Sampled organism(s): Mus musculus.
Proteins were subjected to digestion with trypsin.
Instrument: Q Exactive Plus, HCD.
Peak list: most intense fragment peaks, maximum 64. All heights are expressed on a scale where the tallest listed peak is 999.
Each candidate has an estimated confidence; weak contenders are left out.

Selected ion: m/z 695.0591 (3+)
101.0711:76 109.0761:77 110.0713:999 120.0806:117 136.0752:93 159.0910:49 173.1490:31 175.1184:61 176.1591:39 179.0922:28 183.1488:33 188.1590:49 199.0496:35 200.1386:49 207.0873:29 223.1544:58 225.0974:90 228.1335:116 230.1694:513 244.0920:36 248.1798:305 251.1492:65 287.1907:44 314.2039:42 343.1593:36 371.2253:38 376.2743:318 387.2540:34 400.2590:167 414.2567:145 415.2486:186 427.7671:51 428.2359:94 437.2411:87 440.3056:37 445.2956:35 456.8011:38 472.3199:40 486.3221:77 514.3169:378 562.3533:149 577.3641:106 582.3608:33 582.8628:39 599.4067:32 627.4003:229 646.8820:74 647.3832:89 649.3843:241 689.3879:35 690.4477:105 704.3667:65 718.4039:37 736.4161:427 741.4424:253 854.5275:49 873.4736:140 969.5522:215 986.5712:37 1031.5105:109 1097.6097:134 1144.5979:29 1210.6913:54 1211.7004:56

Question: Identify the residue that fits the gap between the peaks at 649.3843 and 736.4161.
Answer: The distance between the peaks is 87.0318, which fits the residue mass of serine (S), 87.0320.

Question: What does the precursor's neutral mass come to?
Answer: The value is 2082.155 Da, the product of (m/z − 1.00728) and 3.

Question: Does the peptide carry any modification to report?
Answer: Yes, specifically a TMT 6/10/11-plex tag on the N-terminus and a TMT 6/10/11-plex tag on K14.

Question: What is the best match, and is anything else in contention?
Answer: [+229.1629]-GQVINLDQLHSSWK[+229.1629]
Estimated confidence: 99%

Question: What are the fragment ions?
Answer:
- 376.2743: y1
- 562.3533: y2
- 649.3843: y3
- 736.4161: y4
- 873.4736: y5
- 437.2411: y5++
- 287.1907: b1
- 415.2486: b2
- 514.3169: b3
- 627.4003: b4
- 741.4424: b5
- 854.5275: b6
- 969.5522: b7
- 1097.6097: b8
- 1210.6913: b9
- 718.4039: y4-H2O
- 428.2359: y5-H2O++
- 387.2540: a2
- 486.3221: a3
- 599.4067: a4
- 689.3879: precursor-NH3+++
- 200.1386: int. QV-CO
- 207.0873: int. HS-H2O
- 223.1544: int. LH-CO
- 225.0974: int. HS
- 228.1335: int. QV
- 244.0920: int. DQ
- 251.1492: int. LH
- 343.1593: int. NLD
- 101.0711: imm(Q)
- 110.0713: imm(H)
- 159.0910: imm(W)
- 230.1694: intact tag
- 1211.7004: b9 M+1

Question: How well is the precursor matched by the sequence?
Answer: The calculated m/z comes out at 695.0615, for an error of -3.5 ppm.

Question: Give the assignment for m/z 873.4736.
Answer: m/z 873.4736 = y5; the last 5 residues (HSSWK), charge 1+.